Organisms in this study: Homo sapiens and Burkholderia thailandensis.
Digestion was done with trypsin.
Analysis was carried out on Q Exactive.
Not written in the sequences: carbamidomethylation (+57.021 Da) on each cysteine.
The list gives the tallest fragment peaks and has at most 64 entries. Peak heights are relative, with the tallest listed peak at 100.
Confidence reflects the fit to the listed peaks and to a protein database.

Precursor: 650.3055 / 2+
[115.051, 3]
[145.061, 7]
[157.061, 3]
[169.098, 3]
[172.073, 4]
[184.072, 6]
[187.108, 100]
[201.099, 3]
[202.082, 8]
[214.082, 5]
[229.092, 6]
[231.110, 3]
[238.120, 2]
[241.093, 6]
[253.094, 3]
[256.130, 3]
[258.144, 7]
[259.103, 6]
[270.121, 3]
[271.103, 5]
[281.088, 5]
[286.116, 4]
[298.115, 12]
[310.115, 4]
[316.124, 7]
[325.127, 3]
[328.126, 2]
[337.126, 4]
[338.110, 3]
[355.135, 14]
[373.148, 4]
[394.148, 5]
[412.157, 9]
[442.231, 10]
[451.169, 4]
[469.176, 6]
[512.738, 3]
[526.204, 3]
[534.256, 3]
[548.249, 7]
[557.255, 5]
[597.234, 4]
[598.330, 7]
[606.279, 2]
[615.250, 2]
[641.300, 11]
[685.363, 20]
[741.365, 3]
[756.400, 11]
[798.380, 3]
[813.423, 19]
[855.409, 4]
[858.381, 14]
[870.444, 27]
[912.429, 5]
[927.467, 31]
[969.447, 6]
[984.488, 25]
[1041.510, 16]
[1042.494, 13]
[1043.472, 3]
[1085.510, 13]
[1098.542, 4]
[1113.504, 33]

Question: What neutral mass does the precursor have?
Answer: 1298.596 Da, calculated as (m/z − 1.00728) × 2.

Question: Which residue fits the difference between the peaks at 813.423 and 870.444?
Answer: The difference is 57.021, which corresponds to glycine (G), residue mass 57.021.

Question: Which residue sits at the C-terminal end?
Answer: A, alanine.

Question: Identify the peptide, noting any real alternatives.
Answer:
  SGGGGGGGGASRPSAPA: 0.99

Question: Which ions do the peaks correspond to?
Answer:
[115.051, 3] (int(GG))
[145.061, 7] (b2)
[157.061, 3] (?)
[169.098, 3] (y2-H2O)
[172.073, 4] (int(GGG))
[184.072, 6] (b3-H2O)
[187.108, 100] (y2)
[201.099, 3] (?)
[202.082, 8] (b3)
[214.082, 5] (?)
[229.092, 6] (int(GGGG))
[231.110, 3] (a4)
[238.120, 2] (int(PSA-H2O))
[241.093, 6] (b4-H2O)
[253.094, 3] (?)
[256.130, 3] (int(PSA))
[258.144, 7] (y3)
[259.103, 6] (b4)
[270.121, 3] (?)
[271.103, 5] (?)
[281.088, 5] (?)
[286.116, 4] (?)
[298.115, 12] (b5-H2O)
[310.115, 4] (?)
[316.124, 7] (b5)
[325.127, 3] (?)
[328.126, 2] (?)
[337.126, 4] (?)
[338.110, 3] (?)
[355.135, 14] (b6-H2O)
[373.148, 4] (b6)
[394.148, 5] (?)
[412.157, 9] (b7-H2O)
[442.231, 10] (y5)
[451.169, 4] (?)
[469.176, 6] (b8-H2O)
[512.738, 3] (b14-H2O(2+))
[526.204, 3] (b9-H2O)
[534.256, 3] (?)
[548.249, 7] (b15-H2O(2+))
[557.255, 5] (b15(2+))
[597.234, 4] (b10-H2O)
[598.330, 7] (y6)
[606.279, 2] (?)
[615.250, 2] (b10)
[641.300, 11] (prec-H2O(2+))
[685.363, 20] (y7)
[741.365, 3] (?)
[756.400, 11] (y8)
[798.380, 3] (?)
[813.423, 19] (y9)
[855.409, 4] (?)
[858.381, 14] (b12)
[870.444, 27] (y10)
[912.429, 5] (?)
[927.467, 31] (y11)
[969.447, 6] (?)
[984.488, 25] (y12)
[1041.510, 16] (y13)
[1042.494, 13] (?)
[1043.472, 3] (?)
[1085.510, 13] (a15)
[1098.542, 4] (y14)
[1113.504, 33] (b15)

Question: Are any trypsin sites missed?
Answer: Zero missed sites.